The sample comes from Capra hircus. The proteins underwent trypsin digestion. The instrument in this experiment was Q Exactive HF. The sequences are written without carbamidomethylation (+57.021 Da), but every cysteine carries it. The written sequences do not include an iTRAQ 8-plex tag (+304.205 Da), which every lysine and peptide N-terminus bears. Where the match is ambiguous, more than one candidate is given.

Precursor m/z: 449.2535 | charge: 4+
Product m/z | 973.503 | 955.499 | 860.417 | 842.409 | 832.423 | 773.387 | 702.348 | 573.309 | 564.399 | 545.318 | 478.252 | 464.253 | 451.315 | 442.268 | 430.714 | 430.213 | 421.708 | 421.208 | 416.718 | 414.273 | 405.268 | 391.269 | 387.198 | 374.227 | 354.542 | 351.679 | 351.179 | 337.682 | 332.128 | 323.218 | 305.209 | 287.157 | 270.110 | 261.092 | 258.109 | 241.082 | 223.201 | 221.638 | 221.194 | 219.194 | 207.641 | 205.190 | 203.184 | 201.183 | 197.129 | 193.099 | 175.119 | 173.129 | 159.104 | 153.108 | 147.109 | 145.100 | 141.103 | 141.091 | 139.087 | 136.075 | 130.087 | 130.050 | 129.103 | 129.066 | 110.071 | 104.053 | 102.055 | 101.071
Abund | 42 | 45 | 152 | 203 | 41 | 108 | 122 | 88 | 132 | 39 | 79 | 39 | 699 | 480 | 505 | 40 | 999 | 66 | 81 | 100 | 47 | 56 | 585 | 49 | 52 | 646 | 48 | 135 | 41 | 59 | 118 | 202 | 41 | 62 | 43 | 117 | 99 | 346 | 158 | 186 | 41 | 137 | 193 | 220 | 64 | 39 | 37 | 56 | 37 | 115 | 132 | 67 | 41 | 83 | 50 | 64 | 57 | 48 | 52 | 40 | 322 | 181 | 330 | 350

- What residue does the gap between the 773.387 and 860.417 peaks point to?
  Gap: 87.030 | Match: serine (S) | Residue mass: 87.032

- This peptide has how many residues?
  It has 10 residues.

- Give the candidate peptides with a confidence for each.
  1) HMEASLQELK	99%

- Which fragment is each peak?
  101.071 is immonium Q, 102.055 is immonium E, 104.053 is immonium M, 110.071 is immonium H, 221.638 is b1²⁺, 258.109 is int. QE, 287.157 is b2²⁺, 305.209 is intact tag, 332.128 is int. MEA, 351.679 is b3²⁺, 387.198 is b4²⁺, 414.273 is a1, 421.708 is b5-H2O²⁺, 430.714 is b5²⁺, 442.268 is b1, 451.315 is y1, 478.252 is b6-H2O²⁺, 545.318 is a2, 564.399 is y2, 573.309 is b2, 702.348 is b3, 773.387 is b4, 832.423 is a5, 842.409 is b5-H2O, 860.417 is b5, 955.499 is b6-H2O, 973.503 is b6